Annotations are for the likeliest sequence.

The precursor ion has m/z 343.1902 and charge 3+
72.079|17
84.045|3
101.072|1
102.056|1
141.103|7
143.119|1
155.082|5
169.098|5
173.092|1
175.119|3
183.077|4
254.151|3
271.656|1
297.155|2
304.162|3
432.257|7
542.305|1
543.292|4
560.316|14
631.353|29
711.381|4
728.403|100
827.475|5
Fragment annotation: 728.403 = y6+, 631.353 = y5+, 560.316 = y4+, 432.257 = y3+, 141.103 = PA-CO internal, 169.098 = PA internal, 827.475 = y7+, 543.292 = y4-NH3+, 711.381 = y6-NH3+, 183.077 = b2-H2O+, 175.119 = y1+, 84.045 = imm. E-H2O, 304.162 = y2+, 297.155 = PAQ internal, 102.056 = a1+, 101.072 = imm. Q, 173.092 = a2+, 542.305 = y4-H2O+, 271.656 = y4-H2O++
Peptide: EAVPAQKER
Confidence: confident, 99%
Molecular formula: C43H74N14O15; Calculated monoisotopic mass: 1026.5458 Da; Precursor mass error: +2.9 ppm; Share of listed intensity explained: 88%; Bond coverage: 7 of 8; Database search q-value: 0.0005; From protein: A-kinase anchor protein 12 (AKAP12, Q02952); Organism: Homo sapiens; Residues whose order the peaks leave open: E1-A2

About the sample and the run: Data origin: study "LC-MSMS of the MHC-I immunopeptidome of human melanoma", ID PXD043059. Taxonomy: Homo sapiens. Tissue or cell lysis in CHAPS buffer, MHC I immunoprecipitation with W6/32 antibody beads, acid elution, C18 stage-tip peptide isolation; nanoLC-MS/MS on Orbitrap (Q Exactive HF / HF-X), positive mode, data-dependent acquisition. Sample details: extract: MHC class I immunoprecipitated peptides. The workflow contained no protease digestion step.